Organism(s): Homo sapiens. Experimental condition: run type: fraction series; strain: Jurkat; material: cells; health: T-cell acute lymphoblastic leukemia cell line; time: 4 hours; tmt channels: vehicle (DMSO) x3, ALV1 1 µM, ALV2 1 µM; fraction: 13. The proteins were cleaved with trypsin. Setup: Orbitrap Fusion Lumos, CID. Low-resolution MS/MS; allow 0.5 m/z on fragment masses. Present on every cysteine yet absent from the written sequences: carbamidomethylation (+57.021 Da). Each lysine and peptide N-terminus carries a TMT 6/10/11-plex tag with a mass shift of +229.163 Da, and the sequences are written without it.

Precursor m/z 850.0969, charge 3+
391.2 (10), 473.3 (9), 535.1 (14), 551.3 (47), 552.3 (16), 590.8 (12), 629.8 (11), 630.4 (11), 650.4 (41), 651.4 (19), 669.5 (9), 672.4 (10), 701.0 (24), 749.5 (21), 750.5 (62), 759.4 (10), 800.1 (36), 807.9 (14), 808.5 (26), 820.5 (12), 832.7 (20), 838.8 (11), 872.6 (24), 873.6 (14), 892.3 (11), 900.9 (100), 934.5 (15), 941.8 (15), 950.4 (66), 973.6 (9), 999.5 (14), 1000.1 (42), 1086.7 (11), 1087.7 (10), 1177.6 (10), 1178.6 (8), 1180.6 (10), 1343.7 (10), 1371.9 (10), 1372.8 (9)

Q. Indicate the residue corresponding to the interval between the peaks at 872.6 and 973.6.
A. Observed difference: 101.0. Matching residue: threonine (T). Residue mass: 101.0.

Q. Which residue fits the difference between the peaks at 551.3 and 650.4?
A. The spacing of 99.1 matches valine (V), whose residue mass is 99.1.

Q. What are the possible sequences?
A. VESDVITLDGLNENAVVCSER [99%]

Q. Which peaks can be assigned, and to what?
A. 391.2 y3; 551.3 y4; 552.3 y4 13C; 629.8 b10^2+; 650.4 y5; 651.4 y5 13C; 749.5 y6; 759.4 b5; 807.9 b13^2+; 820.5 y7; 838.8 y15^2+; 872.6 b6; 873.6 b6 13C; 900.9 b15^2+; 934.5 y8; 950.4 b16^2+; 973.6 b7; 999.5 b17^2+; 1086.7 b8; 1177.6 y10; 1178.6 y10 13C; 1371.9 b11; 1372.8 b11 13C